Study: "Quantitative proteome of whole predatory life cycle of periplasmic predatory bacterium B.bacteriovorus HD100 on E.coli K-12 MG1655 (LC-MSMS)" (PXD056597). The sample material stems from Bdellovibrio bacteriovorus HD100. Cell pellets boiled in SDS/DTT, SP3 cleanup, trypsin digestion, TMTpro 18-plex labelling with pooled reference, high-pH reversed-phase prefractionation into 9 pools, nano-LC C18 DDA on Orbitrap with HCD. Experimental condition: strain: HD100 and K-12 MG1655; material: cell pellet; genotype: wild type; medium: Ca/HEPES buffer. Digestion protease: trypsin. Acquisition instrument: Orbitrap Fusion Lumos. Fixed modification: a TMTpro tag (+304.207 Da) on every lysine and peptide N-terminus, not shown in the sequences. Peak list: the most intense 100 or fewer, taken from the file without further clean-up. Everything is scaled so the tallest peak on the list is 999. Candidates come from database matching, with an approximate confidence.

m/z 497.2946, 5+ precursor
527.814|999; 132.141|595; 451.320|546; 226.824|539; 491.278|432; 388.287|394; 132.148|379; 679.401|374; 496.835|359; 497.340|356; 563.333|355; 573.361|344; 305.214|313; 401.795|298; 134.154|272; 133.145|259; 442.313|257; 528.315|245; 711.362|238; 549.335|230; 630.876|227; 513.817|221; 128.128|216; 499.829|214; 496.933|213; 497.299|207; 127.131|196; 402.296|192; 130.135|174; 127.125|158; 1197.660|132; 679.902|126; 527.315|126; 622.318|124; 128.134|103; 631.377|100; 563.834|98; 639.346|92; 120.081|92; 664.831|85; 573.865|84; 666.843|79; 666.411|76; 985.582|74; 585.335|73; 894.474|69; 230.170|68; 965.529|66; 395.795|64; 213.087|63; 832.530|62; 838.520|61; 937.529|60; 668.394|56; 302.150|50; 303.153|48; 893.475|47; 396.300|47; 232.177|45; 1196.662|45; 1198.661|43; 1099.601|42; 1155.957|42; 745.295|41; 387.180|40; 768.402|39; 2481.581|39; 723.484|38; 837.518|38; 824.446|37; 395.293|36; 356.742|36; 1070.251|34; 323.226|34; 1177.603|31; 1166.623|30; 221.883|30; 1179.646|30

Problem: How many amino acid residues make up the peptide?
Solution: It has 11 residues.

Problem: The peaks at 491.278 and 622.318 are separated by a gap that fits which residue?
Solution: The interval measures 131.040 and matches methionine (M), residue mass 131.040.

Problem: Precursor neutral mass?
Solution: M = (m/z − 1.00728) × 5 = 2481.437 Da.

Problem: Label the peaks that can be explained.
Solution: 451.320 is y1 +K, 442.313 is y2^2+ +K, 499.829 is y3^2+ +D, 573.361 is y4^2+ +F, 630.876 is y5^2+ +D, 679.401 is y6^2+ +P, 491.278 is b2 +EG, 622.318 is b3 +M, 527.814 is b4^2+ +K, 563.333 is b5^2+ +A, 213.087 is internal PD, 120.081 is immonium F, 305.214 is cleaved tag, 127.125 is reporter, 127.131 is reporter, 128.128 is reporter, 128.134 is reporter, 130.135 is reporter, 132.141 is reporter, 132.148 is reporter, 133.145 is reporter, 134.154 is reporter, 528.315 is b4^2+ 13C, 563.834 is b5^2+ 13C, 573.865 is y4^2+ 13C, 631.377 is y5^2+ 13C, 679.902 is y6^2+ 13C

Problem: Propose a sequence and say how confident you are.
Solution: EGMKAPDFDKK
Estimated confidence: firm, 99%

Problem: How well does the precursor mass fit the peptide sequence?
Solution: The calculated m/z equals 497.2954; accordingly, the error equals -1.7 ppm.

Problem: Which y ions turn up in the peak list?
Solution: y1, y2, y3, y4, y5 and y6.